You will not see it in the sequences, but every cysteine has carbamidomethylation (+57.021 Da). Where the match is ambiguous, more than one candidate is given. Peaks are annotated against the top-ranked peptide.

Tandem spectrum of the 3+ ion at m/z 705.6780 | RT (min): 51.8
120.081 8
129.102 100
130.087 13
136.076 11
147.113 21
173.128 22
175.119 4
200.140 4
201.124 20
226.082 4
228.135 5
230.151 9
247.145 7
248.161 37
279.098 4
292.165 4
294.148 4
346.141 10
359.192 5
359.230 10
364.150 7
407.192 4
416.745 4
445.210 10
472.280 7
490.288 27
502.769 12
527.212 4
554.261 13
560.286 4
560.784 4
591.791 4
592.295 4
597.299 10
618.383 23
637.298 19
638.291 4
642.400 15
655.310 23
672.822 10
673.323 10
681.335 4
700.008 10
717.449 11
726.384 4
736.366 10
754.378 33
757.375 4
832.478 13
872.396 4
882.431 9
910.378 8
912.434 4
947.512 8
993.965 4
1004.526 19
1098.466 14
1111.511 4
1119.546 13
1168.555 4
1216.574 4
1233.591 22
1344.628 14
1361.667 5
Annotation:
mz,ion
147.113,y1
248.161,y2
490.288,y4
618.383,y5
717.449,y6
359.230,y6^2
832.478,y7
416.745,y7^2
947.512,y8
1004.526,y9
502.769,y9^2
1119.546,y10
560.286,y10^2
1233.591,y11
1361.667,y12
681.335,y12^2
912.434,y16^2
993.965,y17^2
292.165,b2
407.192,b3
554.261,b4
655.310,b5
754.378,b6
882.431,b7
1111.511,b9
129.102,y1-H2O
130.087,y1-NH3
230.151,y2-H2O
359.192,y3-H2O
472.280,y4-H2O
1216.574,y11-NH3
1344.628,y12-NH3
672.822,y12-NH3^2
637.298,b5-H2O
638.291,b5-NH3
736.366,b6-H2O
726.384,a6
700.008,prec-NH3^3
173.128,internal TV-CO
200.140,internal VQ-CO
201.124,internal TV
228.135,internal VQ
279.098,internal YD
346.141,internal DFT-H2O
364.150,internal DFT
527.212,internal YDFT
120.081,immonium F
136.076,immonium Y
560.784,y10^2 isotope
673.323,y12-NH3^2 isotope
Candidate peptides:
1) KYDFTVQNDGDDVKLETK (very high, 99%)
Modifications: none; Formula: C92H143N23O34; Calculated mass: 2114.0168 Da; Precursor mass error: -2.2 ppm; Bond coverage: 16 of 17; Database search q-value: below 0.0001; Source protein: FAS1 domain-containing protein (LOC101260248, A0A3Q7HCZ8); Residues: 284-301; Organism: Solanum lycopersicum; Observed mass: 2114.012 Da; Order taken from the database: L15-E16

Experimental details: The material is from Solanum lycopersicum. Conditions of this sample: strain: Micro-Tom; material: stamens from 10 mm floral buds. Proteins were proteolysed with trypsin. Spectra from Q Exactive.